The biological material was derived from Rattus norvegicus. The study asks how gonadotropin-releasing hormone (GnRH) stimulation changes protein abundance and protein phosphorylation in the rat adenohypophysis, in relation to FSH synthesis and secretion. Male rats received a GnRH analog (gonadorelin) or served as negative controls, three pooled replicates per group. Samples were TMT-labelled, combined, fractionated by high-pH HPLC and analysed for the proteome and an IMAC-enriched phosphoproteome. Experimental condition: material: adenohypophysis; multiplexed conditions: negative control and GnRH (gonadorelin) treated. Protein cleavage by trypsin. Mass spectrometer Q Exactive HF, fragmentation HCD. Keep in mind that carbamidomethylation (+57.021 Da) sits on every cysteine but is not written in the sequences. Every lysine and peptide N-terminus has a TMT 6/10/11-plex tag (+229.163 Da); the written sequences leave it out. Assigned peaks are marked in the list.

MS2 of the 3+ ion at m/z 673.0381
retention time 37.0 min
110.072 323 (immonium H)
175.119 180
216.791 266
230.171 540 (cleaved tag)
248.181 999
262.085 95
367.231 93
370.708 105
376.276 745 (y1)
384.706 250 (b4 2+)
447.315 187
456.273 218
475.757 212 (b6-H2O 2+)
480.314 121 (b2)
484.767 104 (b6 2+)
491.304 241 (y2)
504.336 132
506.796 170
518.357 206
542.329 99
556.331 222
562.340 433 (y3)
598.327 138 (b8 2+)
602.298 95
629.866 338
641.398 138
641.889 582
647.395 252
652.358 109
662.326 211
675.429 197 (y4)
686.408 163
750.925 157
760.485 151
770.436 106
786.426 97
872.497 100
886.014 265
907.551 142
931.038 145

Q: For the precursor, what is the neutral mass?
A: The calculation (m/z − 1.00728) × 3 returns 2016.092 Da.

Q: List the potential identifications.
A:
  IHQCISINM(ox)LADK (confidence 98%)